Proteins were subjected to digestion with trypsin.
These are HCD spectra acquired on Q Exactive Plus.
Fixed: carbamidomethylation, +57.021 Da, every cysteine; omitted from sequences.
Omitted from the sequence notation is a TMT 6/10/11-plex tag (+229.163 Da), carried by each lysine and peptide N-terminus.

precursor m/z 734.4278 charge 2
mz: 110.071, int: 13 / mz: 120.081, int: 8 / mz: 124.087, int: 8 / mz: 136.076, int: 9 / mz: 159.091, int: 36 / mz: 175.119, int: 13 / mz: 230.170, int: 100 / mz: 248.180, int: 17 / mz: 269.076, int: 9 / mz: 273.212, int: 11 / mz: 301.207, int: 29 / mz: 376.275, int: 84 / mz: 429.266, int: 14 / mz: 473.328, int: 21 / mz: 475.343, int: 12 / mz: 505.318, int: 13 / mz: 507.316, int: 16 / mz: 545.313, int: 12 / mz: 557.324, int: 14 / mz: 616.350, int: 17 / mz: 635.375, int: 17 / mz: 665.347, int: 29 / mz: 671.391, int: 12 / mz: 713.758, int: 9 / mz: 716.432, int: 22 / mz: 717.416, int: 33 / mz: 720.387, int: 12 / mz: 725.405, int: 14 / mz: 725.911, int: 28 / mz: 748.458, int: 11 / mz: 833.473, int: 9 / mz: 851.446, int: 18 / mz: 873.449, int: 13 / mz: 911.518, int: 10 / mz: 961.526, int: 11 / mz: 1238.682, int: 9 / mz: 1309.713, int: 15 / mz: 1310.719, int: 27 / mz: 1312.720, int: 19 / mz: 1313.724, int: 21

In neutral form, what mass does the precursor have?
1466.841 Da, i.e. (m/z − 1.00728) × 2.

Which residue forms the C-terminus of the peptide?
The residue is lysine (K).

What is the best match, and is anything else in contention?
AQQYLQMK (0.99)

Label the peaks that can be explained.
immonium Y 136.076, whole tag 230.170, a1 273.212, b1 301.207, y1 376.275, b2 429.266, y2 507.316, b3 557.324, y3 635.375, b4 720.387, prec-NH3²⁺ 725.911, y4 748.458, b5 833.473, y5 911.518, b6 961.526

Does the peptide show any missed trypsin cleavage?
Zero.